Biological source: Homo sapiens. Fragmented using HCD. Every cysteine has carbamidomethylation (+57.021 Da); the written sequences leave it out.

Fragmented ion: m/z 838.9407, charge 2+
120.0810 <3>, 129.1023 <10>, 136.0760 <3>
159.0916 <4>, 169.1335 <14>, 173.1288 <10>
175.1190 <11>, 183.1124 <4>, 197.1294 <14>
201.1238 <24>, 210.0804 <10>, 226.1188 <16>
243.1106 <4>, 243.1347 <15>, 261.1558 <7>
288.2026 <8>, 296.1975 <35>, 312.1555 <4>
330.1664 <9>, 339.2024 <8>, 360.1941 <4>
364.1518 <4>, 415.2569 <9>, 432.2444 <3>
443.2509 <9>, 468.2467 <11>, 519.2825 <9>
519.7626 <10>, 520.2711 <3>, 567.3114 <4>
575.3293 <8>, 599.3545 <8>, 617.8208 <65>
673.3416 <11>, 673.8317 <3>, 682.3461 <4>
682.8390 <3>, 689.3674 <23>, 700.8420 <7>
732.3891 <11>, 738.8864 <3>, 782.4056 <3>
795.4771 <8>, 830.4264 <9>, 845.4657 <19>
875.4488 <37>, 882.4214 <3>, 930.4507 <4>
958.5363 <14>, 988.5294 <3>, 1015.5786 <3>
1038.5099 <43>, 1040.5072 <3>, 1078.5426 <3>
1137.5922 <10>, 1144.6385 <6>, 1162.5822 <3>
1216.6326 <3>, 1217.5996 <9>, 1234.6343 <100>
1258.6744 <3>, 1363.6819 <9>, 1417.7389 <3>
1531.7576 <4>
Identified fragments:
175.1190 y1 +R
575.3293 y5
689.3674 y6 +N
875.4488 y7 +W
1038.5099 y8 +Y
519.7626 y8++
1137.5922 y9 +V
1234.6343 y10 +P
617.8208 y10++
1363.6819 y11 +E
682.3461 y11++
738.8864 y12++ +L
782.4056 y13++ +S
201.1238 b2 +LS
443.2509 b4 +LE
988.5294 b8
1216.6326 y10-H2O
1217.5996 y10-NH3
673.3416 y11-H2O++
673.8317 y11-NH3++
183.1124 b2-H2O
296.1975 b3-H2O
173.1288 a2
415.2569 a4
830.4264 precursor-NH3++
169.1335 internal PV-CO
197.1294 internal PV
243.1347 internal LE
312.1555 internal SLE-H2O
330.1664 internal SLE
360.1941 internal PVY
136.0760 immonium Y
159.0916 immonium W
Shortlist:
  LSLEPVYWNSANKR (99%)
Modifications: none; Molecular formula: C76H117N21O22; Error: -0.8 ppm; Explained intensity: 72%